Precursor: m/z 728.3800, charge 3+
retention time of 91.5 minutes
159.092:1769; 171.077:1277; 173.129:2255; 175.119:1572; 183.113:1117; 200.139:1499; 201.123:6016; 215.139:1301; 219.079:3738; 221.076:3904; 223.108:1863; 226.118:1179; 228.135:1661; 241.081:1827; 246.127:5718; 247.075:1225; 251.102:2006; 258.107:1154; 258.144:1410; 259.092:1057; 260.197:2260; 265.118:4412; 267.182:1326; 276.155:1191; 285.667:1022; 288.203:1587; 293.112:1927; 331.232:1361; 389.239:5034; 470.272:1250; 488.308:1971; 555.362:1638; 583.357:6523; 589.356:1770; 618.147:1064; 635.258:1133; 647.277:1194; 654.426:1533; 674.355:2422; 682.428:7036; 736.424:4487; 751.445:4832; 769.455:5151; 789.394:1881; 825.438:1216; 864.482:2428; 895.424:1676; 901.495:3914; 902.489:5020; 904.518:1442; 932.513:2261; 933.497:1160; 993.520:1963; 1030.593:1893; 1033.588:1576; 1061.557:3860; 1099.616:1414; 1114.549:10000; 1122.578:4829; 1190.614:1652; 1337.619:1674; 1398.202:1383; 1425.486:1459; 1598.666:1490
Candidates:
#1 ARELLVSYEEEQFTVLEK (confident, 99%)
Modified residues: none
Monoisotopic mass: 2182.1158 Da
Intensity explained: 38%
Precursor neutral mass: 2182.118 Da
Identified fragments: 258.144 -> y2-18; 276.155 -> y2; 389.239 -> y3; 470.272 -> b4; 488.308 -> y4; 555.362 -> a5; 583.357 -> b5; 589.356 -> y5; 654.426 -> a6; 682.428 -> b6; 736.424 -> y6; 751.445 -> b7-18; 769.455 -> b7; 864.482 -> y7; 932.513 -> b8; 993.520 -> y8; 1061.557 -> b9; 1122.578 -> y9; 1190.614 -> b10

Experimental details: Organism: Homo sapiens. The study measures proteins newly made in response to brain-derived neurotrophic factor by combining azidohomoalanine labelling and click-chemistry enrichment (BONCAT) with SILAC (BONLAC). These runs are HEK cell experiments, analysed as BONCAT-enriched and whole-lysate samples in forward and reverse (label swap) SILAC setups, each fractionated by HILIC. Conditions of this sample: material: cultured cells; fraction: HILIC fraction 12. The peptides result from digestion with trypsin. Peptides were fragmented with HCD.